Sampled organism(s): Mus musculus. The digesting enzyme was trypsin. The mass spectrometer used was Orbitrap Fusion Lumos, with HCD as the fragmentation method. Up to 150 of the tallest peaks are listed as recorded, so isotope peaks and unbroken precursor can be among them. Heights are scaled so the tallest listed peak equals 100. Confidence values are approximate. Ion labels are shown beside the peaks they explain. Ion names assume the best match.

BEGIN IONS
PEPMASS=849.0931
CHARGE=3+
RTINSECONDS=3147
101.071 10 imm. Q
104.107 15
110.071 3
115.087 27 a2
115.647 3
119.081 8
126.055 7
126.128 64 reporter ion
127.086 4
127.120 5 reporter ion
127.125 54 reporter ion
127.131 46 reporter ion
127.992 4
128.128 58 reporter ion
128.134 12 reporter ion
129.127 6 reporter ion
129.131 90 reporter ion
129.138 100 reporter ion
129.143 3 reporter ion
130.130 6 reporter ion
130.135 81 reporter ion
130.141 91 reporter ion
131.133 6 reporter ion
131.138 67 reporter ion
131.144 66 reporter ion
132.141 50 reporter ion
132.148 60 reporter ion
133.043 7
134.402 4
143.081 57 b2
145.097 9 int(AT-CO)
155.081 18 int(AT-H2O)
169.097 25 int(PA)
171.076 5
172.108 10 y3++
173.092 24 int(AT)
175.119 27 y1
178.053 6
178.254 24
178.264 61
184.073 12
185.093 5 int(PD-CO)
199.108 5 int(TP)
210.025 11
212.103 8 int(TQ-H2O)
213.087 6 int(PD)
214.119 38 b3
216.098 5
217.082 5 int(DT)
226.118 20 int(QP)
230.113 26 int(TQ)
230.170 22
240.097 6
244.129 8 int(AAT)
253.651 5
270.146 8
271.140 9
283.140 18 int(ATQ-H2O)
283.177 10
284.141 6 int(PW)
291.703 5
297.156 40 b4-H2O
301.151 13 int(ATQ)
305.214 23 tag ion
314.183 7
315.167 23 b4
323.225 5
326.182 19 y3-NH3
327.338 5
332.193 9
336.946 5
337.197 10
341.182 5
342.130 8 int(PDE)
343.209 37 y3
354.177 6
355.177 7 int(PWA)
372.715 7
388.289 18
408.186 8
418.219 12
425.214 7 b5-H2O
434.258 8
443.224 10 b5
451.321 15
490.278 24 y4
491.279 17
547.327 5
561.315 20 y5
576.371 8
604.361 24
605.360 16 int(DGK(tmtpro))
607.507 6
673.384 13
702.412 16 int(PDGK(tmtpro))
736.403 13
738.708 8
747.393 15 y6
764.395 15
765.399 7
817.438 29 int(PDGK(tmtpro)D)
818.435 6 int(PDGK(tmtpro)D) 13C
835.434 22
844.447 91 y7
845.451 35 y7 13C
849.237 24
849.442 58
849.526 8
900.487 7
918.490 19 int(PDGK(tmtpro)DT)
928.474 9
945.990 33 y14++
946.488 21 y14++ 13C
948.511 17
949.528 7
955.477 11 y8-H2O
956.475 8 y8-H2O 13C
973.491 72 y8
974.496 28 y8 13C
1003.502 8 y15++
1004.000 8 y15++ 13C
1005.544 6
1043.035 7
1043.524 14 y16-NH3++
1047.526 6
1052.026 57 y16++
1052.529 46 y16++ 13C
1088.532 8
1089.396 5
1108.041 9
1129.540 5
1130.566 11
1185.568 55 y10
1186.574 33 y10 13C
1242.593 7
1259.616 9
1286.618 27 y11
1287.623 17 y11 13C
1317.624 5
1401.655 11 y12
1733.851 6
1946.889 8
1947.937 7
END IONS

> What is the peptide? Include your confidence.
AAATQPDGK(tmtpro)DTPDEPWAFPAR
Confidence in the match: 99%

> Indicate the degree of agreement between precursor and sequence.
That is an error of +0.2 ppm, since the calculated m/z is 849.0929.

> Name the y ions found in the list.
y1, y3, y4, y5, y6, y7, y8, y10, y11, y12, y14, y15 and y16.